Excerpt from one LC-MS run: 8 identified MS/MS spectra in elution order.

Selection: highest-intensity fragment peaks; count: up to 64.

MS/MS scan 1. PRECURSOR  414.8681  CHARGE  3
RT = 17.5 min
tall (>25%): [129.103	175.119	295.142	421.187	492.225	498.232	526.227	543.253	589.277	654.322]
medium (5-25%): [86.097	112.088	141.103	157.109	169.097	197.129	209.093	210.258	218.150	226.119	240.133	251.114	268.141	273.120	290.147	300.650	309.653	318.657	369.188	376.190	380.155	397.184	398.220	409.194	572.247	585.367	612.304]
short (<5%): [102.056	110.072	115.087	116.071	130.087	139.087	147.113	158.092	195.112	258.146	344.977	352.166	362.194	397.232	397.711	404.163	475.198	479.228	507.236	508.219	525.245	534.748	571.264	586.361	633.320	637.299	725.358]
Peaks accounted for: y1+ +R 175.119, y2+ +D 290.147, y3+ +M 421.187, y4+ +A 492.225, y5+ +P 589.277, y5++ 295.142, b2+ +(pyro)-QR 268.141, b3+ +E 397.184, b4+ +E 526.227, b5+ +K 654.322, b6++ +P 376.190, b9++ +AMD 534.748, y1-H2O+ 157.109, y1-NH3+ 158.092, y2-NH3+ 273.120, y3-NH3+ 404.163, y4-NH3+ 475.198, y5-H2O+ 571.264, y5-NH3+ 572.247, y8-H2O++ 479.228, b2-NH3+ 251.114, b3-NH3+ 380.155, b4-H2O+ 508.219, b5-NH3+ 637.299, b5-H2O++ 318.657, a3+ 369.188, a4+ 498.232, precursor-NH3+++ 409.194, internal PA-CO 141.103, internal PA 169.097, internal EK-H2O 240.133, internal EK 258.146, imm E 102.056, imm R-NH3 112.088
Putative peptide: (pyro)-QREEKPAMDR
How sure: 99%
Mods: cyclisation to pyroglutamate on the N-terminus | Residues the ladder does not order: Q1-R2

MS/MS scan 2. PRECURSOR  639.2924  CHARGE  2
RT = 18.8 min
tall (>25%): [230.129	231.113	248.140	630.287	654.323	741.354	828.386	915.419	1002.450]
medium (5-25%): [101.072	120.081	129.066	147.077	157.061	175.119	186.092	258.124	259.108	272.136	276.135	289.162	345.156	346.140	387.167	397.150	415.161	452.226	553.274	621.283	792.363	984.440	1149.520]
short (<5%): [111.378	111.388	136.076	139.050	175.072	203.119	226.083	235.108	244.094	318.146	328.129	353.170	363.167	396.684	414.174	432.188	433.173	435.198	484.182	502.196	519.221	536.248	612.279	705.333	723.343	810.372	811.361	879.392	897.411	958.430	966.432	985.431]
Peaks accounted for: y1+ +R 175.119, y2+ +N 289.162, y3+ +Y 452.226, y4+ +T 553.274, y5+ +T 654.323, y6+ +S 741.354, y7+ +S 828.386, y8+ +S 915.419, y9+ +S 1002.450, y10+ +F 1149.520, b2+ +QF 276.135, b3+ +S 363.167, y2-NH3+ 272.136, y3-NH3+ 435.198, y4-NH3+ 536.248, y6-H2O+ 723.343, y7-H2O+ 810.372, y7-NH3+ 811.361, y8-H2O+ 897.411, y9-H2O+ 984.440, y9-NH3+ 985.431, b2-H2O+ 258.124, b2-NH3+ 259.108, b3-H2O+ 345.156, b3-NH3+ 346.140, b4-H2O+ 432.188, b4-NH3+ 433.173, b5-H2O+ 519.221, a1+ 101.072, a2+ 248.140, precursor-H2O++ 630.287, internal SS-CO 147.077, internal SS-H2O 157.061, internal SS 175.072, internal FS 235.108, imm F 120.081, imm Y 136.076
Putative peptide: QFSSSSTTYNR
How sure: 99%
Mods: none | Residues the ladder does not order: none

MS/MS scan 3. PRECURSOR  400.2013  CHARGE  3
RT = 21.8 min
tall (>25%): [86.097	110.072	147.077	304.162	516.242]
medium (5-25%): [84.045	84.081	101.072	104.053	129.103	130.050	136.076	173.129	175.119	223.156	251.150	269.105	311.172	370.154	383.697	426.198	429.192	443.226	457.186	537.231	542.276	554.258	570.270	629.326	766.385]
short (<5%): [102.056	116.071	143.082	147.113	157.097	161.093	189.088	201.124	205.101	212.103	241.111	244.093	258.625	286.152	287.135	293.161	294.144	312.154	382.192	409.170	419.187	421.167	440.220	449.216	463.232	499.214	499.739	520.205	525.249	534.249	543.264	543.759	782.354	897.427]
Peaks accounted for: y1+ +R 175.119, y2+ +E 304.162, y3+ +D 419.187, y4+ +P 516.242, y4++ 258.625, y5+ +L 629.326, y6+ +H 766.385, y6++ 383.697, y7+ +M 897.427, y7++ 449.216, y8++ +T 499.739, b2+ +IS 201.124, b5+ +TMH 570.270, y2-H2O+ 286.152, y2-NH3+ 287.135, y4-NH3+ 499.214, y9-H2O++ 534.249, a2+ 173.129, a5+ 542.276, internal ST-CO 161.093, internal ST 189.088, internal HL-CO 223.156, internal MH-CO 241.111, internal HL 251.150, internal MH 269.105, internal TMH 370.154, internal MHL 382.192, internal STMH 457.186, internal HLPD 463.232, imm E-H2O 84.045, imm L/I 86.097, imm E 102.056, imm M 104.053, imm H 110.072
Putative peptide: ISTMHLPDER
How sure: 99%
Mods: none | Residues the ladder does not order: I1-S2

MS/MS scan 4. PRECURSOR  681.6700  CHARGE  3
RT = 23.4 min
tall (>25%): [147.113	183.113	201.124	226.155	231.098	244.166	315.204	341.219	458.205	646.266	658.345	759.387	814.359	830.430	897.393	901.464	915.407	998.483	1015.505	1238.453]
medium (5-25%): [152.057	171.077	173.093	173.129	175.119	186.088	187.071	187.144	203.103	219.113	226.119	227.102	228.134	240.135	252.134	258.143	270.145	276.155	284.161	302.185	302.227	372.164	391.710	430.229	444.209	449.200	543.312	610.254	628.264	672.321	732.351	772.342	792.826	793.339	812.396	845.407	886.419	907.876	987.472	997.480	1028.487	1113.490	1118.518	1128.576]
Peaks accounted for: y1+ +K 147.113, y2+ +P 244.166, y3+ +A 315.204, y4+ +D 430.229, y5+ +I 543.312, y6+ +D 658.345, y7+ +T 759.387, y8+ +A 830.430, y9+ +A 901.464, y10+ +N 1015.505, b2+ +AD 187.071, b4+ +KE 444.209, b6+ +SD 646.266, b7++ +P 372.164, b8+ +A 814.359, b9+ +T 915.407, b9++ 458.205, b10+ +I 1028.487, y2-H2O+ 226.155, y10-NH3+ 998.483, b6-H2O+ 628.264, b9-H2O+ 897.393, b9-H2O++ 449.200, internal AT 173.093, internal NA 186.088, internal IN 228.134, internal KE-H2O 240.135, internal PAT-H2O 252.134, internal KE 258.143, internal PAT 270.145
Putative peptide: ADKESDPATINAATDIDAPK
How sure: 99%
Mods: none | Residues the ladder does not order: A1-D2, K3-E4, S5-D6

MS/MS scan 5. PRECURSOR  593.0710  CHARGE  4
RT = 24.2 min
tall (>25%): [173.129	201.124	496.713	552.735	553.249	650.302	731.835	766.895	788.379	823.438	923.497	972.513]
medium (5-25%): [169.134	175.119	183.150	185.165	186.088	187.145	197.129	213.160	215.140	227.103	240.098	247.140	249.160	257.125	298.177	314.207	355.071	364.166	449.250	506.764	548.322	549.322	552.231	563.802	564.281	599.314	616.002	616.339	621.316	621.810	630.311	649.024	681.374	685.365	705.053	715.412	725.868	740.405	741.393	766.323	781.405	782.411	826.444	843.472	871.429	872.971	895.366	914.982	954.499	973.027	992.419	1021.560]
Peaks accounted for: y1+ +R 175.119, y7+ 740.405, y10++ +TER 563.802, y11++ +D 621.316, y12++ +K 685.365, y13++ +Y 766.895, y14++ +I 823.438, y15++ +V 872.971, y16++ +T 923.497, y16+++ 616.002, y17++ +V 973.027, y17+++ 649.024, y18++ +P 1021.560, y18+++ 681.374, y19+++ +A 705.053, b3+ +AGQ 257.125, y16-NH3++ 914.982, b3-NH3+ 240.098, internal PVT 298.177, internal TVI 314.207, y16+++ iso1 616.339
Putative peptide: AGQAPVTVIYKDTERPSGIPNR
How sure: 99%
Mods: none | Residues the ladder does not order: A1-Q3, T13-R15, P16-N21

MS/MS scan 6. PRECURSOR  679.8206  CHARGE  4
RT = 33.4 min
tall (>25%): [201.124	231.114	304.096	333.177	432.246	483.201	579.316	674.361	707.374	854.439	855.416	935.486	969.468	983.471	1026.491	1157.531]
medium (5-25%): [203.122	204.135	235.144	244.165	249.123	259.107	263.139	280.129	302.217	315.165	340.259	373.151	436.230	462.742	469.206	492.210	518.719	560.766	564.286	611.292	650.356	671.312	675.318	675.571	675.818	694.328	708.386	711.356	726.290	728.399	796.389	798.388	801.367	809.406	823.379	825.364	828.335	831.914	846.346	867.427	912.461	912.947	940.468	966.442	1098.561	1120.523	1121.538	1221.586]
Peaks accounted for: y4+ 436.230, y5+ +Q 564.286, y6+ +F 711.356, y7+ +S 798.388, y8+ +G 855.416, y9+ +Q 983.471, y10+ +H 1120.523, y10++ 560.766, y11+ +T 1221.586, y11++ 611.292, y14++ +AWL 796.389, y15++ +A 831.914, y16++ +A 867.427, y22+++ 801.367, b3+ +EGK 315.165, b8+ 846.346, b9++ +H 492.210, y6-NH3+ 694.328, y9-NH3+ 966.442, b8-H2O+ 828.335, b9-H2O++ 483.201, b10-H2O++ 518.719, precursor-H2O++++ 675.318, precursor-H2O++++ iso1 675.571, precursor-H2O++++ iso2 675.818
Putative peptide: EGKSEEADHAAAWLTHQGSFQGGFR
How sure: 99%
Mods: none | Residues the ladder does not order: E1-K3, S4-D8, A12-L14, G22-R25

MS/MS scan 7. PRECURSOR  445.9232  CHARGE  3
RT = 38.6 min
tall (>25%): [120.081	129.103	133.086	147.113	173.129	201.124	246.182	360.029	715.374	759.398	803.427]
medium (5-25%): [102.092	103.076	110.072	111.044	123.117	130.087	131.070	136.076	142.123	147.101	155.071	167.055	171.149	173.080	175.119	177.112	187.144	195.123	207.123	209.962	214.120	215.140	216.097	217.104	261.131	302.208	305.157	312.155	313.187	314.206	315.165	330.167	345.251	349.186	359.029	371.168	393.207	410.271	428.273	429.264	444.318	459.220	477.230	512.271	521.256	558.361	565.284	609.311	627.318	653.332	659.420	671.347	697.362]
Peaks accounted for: y1+ +K 147.113, y2+ +V 246.182, y3+ +V 345.251, y3++ 173.129, y4+ +V 444.318, y5+ +N 558.361, b2+ +SL 201.124, b3+ +L 314.206, y1-H2O+ 129.103, y1-NH3+ 130.087, b5-H2O+ 512.271, internal LTD-H2O 312.155, internal NVV 313.187, internal TNV 315.165, internal LTD 330.167, imm F 120.081
Putative peptide: SLLTDFTNVVVK
How sure: 99%
Mods: none | Residues the ladder does not order: S1-L2, T4-T7

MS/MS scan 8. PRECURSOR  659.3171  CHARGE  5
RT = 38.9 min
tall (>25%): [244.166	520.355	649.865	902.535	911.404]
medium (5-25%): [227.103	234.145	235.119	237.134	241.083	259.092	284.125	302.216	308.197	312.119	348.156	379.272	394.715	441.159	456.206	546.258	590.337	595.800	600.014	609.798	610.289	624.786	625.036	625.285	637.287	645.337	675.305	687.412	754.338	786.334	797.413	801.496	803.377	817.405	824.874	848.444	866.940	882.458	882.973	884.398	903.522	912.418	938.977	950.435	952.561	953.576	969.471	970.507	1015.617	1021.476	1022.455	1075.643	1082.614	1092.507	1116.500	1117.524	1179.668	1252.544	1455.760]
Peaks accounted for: y4+ 546.258, y5+ +E 675.305, y6+ +Q 803.377, y7+ +F 950.435, y8+ +A 1021.476, y9+ +A 1092.507, y10+ +C(cam) 1252.544, y14++ 824.874, b8+ 911.404, b8++ 456.206, b11++ +PPL 609.798, y6-NH3+ 786.334
Putative peptide: HKDDNPGFPPLVTPEPDALC(cam)AAFQENEQR
How sure: 90%
Mods: carbamidomethylation on C20 | Residues the ladder does not order: H1-F8, P9-L11, V12-E15, P16-L19, N26-R29

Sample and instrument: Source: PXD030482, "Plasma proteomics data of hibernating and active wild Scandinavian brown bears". Sample from Ursus arctos arctos. Recorded for this sample: material: blood plasma (EDTA); extract: 50K MWCO filter permeate. Enzyme: trypsin. Measured on Q Exactive HF (HCD).